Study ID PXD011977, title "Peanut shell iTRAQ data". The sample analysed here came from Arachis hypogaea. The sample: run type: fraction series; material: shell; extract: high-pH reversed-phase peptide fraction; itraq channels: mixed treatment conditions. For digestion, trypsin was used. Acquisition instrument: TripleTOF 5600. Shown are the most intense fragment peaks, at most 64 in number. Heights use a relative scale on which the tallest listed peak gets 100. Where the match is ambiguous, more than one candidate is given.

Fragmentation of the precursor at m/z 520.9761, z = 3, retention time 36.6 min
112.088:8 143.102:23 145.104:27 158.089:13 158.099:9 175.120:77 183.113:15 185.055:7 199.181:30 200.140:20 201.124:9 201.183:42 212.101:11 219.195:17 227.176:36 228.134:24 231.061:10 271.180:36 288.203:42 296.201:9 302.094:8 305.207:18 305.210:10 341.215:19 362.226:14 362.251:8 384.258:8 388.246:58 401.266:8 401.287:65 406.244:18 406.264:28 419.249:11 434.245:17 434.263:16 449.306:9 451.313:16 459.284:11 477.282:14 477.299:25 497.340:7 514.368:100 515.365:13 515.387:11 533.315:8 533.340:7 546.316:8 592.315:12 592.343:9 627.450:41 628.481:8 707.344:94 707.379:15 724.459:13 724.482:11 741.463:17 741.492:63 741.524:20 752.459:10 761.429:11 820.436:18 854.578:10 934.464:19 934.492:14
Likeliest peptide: (itraq8)-TAN(deam)DLNLLILR (confidence 0.99)
Modified residues: an iTRAQ 8-plex tag on the N-terminus and deamidation on N3
Molecular formula: C62[13C]7H121N18[15N]O21
Monoisotopic mass: 1559.9190 Da
Mass error: -8.0 ppm
Share of listed intensity explained: 61%
Bond coverage: 10 of 10
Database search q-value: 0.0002
Annotation:
112.088 8 imm R-NH3
143.102 23 n/a
145.104 27 n/a
158.089 13 y1-NH3
158.099 9 n/a
175.120 77 y1
183.113 15 n/a
185.055 7 n/a
199.181 30 LL-CO internal
200.140 20 LN-CO internal
201.124 9 n/a
201.183 42 n/a
212.101 11 n/a
219.195 17 n/a
227.176 36 LL internal
228.134 24 LN internal
231.061 10 N(deam)D internal
271.180 36 y2-NH3
288.203 42 y2
296.201 9 n/a
302.094 8 n/a
305.207 18 n/a
305.210 10 tag ion
341.215 19 LNL internal
362.226 14 n/a
362.251 8 n/a
384.258 8 y3-NH3
388.246 58 n/a
401.266 8 n/a
401.287 65 y3
406.244 18 n/a
406.264 28 b1
419.249 11 n/a
434.245 17 n/a
434.263 16 n/a
449.306 9 a2
451.313 16 n/a
459.284 11 b2-H2O
477.282 14 n/a
477.299 25 b2
497.340 7 y4-NH3
514.368 100 y4
515.365 13 n/a
515.387 11 n/a
533.315 8 n/a
533.340 7 n/a
546.316 8 n/a
592.315 12 b3
592.343 9 n/a
627.450 41 y5
628.481 8 n/a
707.344 94 b4
707.379 15 n/a
724.459 13 n/a
724.482 11 y6-NH3
741.463 17 n/a
741.492 63 y6
741.524 20 n/a
752.459 10 n/a
761.429 11 n/a
820.436 18 b5
854.578 10 y7
934.464 19 b6
934.492 14 n/a